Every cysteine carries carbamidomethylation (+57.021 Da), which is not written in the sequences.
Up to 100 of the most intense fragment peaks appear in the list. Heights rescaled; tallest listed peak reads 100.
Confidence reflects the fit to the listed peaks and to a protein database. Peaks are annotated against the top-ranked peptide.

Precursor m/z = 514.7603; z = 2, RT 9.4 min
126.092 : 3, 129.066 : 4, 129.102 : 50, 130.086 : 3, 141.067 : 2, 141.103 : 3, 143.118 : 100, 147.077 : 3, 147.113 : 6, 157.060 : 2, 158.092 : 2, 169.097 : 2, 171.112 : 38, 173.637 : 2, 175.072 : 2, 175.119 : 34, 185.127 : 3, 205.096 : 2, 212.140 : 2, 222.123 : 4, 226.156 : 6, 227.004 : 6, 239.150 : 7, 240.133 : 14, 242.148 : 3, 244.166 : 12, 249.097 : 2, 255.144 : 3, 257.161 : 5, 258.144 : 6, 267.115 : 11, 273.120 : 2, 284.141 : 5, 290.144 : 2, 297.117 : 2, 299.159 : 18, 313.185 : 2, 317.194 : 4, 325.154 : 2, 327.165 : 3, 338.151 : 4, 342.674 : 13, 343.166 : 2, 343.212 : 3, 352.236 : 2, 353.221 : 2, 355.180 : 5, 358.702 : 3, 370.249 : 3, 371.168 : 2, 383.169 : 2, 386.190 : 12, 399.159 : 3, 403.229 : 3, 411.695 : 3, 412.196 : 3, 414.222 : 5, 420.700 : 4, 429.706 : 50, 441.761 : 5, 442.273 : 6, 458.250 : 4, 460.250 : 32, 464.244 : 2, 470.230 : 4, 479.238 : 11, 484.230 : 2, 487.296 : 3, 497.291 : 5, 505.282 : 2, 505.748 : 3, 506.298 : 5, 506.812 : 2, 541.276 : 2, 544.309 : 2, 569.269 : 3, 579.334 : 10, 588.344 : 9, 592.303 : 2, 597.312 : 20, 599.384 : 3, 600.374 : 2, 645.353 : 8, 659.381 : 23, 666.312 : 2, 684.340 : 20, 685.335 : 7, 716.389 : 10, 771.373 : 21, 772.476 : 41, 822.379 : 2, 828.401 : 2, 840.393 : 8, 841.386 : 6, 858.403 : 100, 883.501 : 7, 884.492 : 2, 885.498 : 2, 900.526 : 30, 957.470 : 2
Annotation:
ion	m/z
a2	143.118
internal SS-CO	147.077
internal SS-H2O	157.060
y1-NH3	158.092
b2	171.112
internal SS	175.072
y1	175.119
b3-H2O	240.133
b3	258.144
y2-NH3	273.120
y2	290.144
y5^2+	299.159
b4-H2O	327.165
y6^2+	342.674
y7^2+	386.190
internal SSSH	399.159
y3	403.229
y8-H2O^2+	420.700
y8^2+	429.706
y4	460.250
y9-H2O^2+	470.230
y9^2+	479.238
precursor-H2O^2+	505.748
b6	569.269
y5	597.312
y6	684.340
y7	771.373
y8-H2O	840.393
y8-NH3	841.386
y8	858.403
y9	957.470
First choice: AVSSSHGLDR
Confidence: firm
Other candidates: none close
Elemental formula: C41H69N15O16; Monoisotopic mass: 1027.5047 Da; Bond coverage: 9 of 9; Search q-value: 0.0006; Protein match: Histone acetyltransferase KAT6A (KAT6A, Q92794); Position in protein: 35-44; Protein's organism: Homo sapiens; Observed mass: 1027.506 Da; Specificity: one end was not made by the enzyme; Residues whose order the peaks leave open: none

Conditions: The analysed material came from Homo sapiens. The sample: treatment: bait: KAT6A-P300 fusion. Peptides were produced with trypsin as the protease. Precursors were fragmented using HCD; instrument: Orbitrap Exploris 480.